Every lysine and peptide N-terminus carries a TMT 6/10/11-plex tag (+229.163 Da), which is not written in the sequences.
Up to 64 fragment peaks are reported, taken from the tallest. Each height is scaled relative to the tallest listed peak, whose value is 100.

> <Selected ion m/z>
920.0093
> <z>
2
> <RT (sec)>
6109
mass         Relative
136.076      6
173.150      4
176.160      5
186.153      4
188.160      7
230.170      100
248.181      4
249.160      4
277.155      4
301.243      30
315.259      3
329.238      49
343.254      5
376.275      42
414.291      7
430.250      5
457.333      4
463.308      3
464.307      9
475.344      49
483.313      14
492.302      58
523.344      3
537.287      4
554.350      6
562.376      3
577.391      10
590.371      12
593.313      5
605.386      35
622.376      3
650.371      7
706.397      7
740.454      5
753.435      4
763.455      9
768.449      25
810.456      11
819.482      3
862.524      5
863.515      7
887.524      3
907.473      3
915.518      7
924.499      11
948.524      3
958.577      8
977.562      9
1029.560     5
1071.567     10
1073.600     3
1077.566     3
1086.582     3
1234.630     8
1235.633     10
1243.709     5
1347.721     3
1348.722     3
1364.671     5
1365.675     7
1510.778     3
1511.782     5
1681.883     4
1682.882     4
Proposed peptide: VYIYFNGYDVK [very high, 99%]
Modifications: only the fixed ones; Chemical formula: C84[13C]8H133N15[15N]2O22; Mass error: +1.1 ppm
Assigned peaks:
imm. Y: 136.08
cleaved tag: 230.17
int(YI-CO): 249.16
int(YI): 277.16
a1: 301.24
b1: 329.24
y1: 376.28
y2-H2O: 457.33
a2: 464.31
y2: 475.34
b2: 492.30
a3: 577.39
y3: 590.37
b3: 605.39
a4: 740.45
y4: 753.44
b4: 768.45
y5: 810.46
a5: 887.52
y6-NH3: 907.47
b5: 915.52
y6: 924.50
b6: 1029.56
y7: 1071.57
b7: 1086.58
y8: 1234.63
y8 iso1: 1235.63
y9: 1347.72
y9 iso1: 1348.72
b9: 1364.67
b9 iso1: 1365.68
y10: 1510.78
y10 iso1: 1511.78

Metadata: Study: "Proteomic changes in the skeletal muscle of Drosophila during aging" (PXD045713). Sample species: Drosophila melanogaster. Experimental condition: run type: fraction series; strain: w1118; material: thorax (skeletal muscle), male; mixed conditions: age 1 week and 8 weeks; fraction: 13. The proteins were cleaved with trypsin. Acquisition: HCD on Orbitrap Fusion.